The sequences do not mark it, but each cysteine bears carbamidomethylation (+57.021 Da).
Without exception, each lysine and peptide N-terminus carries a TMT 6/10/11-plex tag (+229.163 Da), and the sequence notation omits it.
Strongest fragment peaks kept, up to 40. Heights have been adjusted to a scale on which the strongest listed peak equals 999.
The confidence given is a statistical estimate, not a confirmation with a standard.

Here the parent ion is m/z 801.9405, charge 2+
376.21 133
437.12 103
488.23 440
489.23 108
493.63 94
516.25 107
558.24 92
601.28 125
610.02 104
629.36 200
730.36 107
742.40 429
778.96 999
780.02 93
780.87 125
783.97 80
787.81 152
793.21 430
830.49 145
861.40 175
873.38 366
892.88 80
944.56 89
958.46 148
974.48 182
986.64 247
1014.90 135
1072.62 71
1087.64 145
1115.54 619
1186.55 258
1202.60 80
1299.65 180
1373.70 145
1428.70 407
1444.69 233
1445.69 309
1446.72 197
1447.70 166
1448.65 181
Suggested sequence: GNS(fo)IIMLEALER
Match confidence: highly likely
Mods: formylation on S3
Monoisotopic mass: 1601.8650 Da
Matched intensity: 53%
Bond coverage: 10 of 11
Observed mass: 1601.866 Da
Order not fixed by the main ion series: G1-N2
Identified fragments: y4 or a3 (488.23), b3 (516.25), a4 (601.28), b4 (629.36), y6 (730.36), b5 (742.40), prec-H2O(2+) (793.21), y7 (861.40), b6 (873.38), y8 (974.48), b7 (986.64), y9 (1087.64), b8 (1115.54), b9 (1186.55), y10 (1202.60), b10 (1299.65), b11 (1428.70)

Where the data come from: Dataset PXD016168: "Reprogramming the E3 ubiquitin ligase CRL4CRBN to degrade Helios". Sample origin: Homo sapiens. Conditions of this sample: run type: fraction series; strain: Jurkat; material: cells; health: T-cell acute lymphoblastic leukemia cell line; time: 4 hours; tmt channels: vehicle (DMSO) x3, ALV1 1 µM, ALV2 1 µM; fraction: 1. The peptides result from digestion with trypsin. The instrument was Orbitrap Fusion Lumos, and the fragmentation method was CID. Expect fragment mass errors of up to 0.5 m/z.